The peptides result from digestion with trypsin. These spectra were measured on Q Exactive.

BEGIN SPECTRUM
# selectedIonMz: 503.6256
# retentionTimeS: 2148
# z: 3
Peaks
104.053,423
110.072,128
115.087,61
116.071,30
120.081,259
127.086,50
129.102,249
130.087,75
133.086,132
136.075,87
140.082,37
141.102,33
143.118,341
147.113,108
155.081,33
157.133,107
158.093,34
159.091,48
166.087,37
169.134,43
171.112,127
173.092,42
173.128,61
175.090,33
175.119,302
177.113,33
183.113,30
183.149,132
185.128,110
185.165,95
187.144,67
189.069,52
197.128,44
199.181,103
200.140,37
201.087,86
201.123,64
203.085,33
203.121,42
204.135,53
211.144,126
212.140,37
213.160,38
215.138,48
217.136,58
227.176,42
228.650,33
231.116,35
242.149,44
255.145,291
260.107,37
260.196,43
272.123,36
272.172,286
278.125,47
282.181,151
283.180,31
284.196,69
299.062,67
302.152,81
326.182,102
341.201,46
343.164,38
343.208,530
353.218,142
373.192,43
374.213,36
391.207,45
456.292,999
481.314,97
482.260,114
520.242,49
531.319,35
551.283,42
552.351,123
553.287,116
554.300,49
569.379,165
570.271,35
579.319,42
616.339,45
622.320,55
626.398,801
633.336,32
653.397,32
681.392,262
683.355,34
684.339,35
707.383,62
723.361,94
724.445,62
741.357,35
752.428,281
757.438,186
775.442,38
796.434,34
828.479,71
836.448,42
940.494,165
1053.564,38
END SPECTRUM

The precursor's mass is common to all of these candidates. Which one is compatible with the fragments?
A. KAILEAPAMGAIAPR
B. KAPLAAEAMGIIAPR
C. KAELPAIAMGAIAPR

Selected: B, KAPLAAEAMGIIAPR. b and y ions matched in the spectrum: 8 for A, 17 for B and 7 for C.

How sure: firm
Peak labels: imm M = 104.053, GI-CO internal = 143.118, LA-CO internal = 157.133, y1-NH3 = 158.093, GI internal = 171.112, AE-CO internal = 173.092, AM-CO internal = 175.090, y1 = 175.119, b2-NH3 = 183.113, PL-CO internal = 183.149, LA internal = 185.128, MG internal = 189.069, b4-NH3 2+ = 197.128, II-CO internal = 199.181, b2 = 200.140, AE internal = 201.087, AM internal = 203.085, PL internal = 211.144, II internal = 227.176, y4 2+ = 228.650, y2-NH3 = 255.145, AMG internal = 260.107, AAE internal = 272.123, y2 = 272.172, APL internal = 282.181, GII internal = 284.196, MGI internal = 302.152, y3-NH3 = 326.182, b7 2+ = 341.201, AAEA internal = 343.164, y3 = 343.208, APLA internal = 353.218, AMGI internal = 373.192, y4 = 456.292, b5 = 481.314, PLAAE internal = 482.260, b6 = 552.351, y5 = 569.379, y6 = 626.398, a7 = 653.397, b7 = 681.392, b8 = 752.428, y7 = 757.438, y8 = 828.479, b10 = 940.494, b11 = 1053.564